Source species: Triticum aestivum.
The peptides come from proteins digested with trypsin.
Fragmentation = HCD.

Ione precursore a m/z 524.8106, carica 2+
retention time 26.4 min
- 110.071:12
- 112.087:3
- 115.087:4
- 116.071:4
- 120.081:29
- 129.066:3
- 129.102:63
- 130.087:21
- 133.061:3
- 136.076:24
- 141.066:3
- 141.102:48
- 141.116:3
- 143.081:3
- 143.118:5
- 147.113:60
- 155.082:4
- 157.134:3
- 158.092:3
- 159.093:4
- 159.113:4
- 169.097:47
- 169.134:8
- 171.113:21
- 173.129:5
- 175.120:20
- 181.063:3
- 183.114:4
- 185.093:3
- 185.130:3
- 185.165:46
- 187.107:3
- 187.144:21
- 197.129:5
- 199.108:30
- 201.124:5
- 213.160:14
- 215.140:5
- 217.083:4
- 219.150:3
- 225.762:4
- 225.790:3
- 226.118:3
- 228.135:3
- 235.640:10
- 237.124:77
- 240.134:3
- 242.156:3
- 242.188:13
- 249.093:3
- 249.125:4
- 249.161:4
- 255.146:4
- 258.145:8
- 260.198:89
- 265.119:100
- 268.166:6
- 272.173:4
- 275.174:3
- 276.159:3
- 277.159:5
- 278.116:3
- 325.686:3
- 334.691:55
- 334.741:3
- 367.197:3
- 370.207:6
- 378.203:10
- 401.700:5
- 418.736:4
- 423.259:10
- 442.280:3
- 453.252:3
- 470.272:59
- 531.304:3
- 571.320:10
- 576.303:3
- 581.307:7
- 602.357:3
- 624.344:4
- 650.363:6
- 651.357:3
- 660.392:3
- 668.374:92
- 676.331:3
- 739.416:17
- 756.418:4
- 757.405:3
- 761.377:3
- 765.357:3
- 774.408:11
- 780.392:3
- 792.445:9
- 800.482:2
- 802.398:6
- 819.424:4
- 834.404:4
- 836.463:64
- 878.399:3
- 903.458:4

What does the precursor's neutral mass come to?
(m/z − 1.00728) × 2 = 1047.607 Da.

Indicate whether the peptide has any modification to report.
None.

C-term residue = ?
Arginine (R)

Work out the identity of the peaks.
175.120 y1, 272.173 y2, 470.272 y4, 571.320 y5, 668.374 y6, 334.691 y6++, 739.416 y7, 370.207 y7++, 836.463 y8, 418.736 y8++, 213.160 b2, 158.092 y1-NH3, 255.146 y2-NH3, 277.159 y5-H2O++, 650.363 y6-H2O, 325.686 y6-H2O++, 185.165 a2, 367.197 internal PAPT, 112.087 R-NH3 immonium

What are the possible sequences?
1) VIPAPTPTPR - 0.99

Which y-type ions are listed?
y1, y2, y4, y5, y6, y7 and y8.

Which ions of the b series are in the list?
b2.

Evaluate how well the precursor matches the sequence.
The theoretical value, m/z 524.8111, yields a relative error of -1.0 ppm.

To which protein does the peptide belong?
poly(A)-specific ribonuclease (LOC123180866, A0A3B5YV34), residues 220 to 229; the same sequence is also encoded elsewhere (other genes: 3).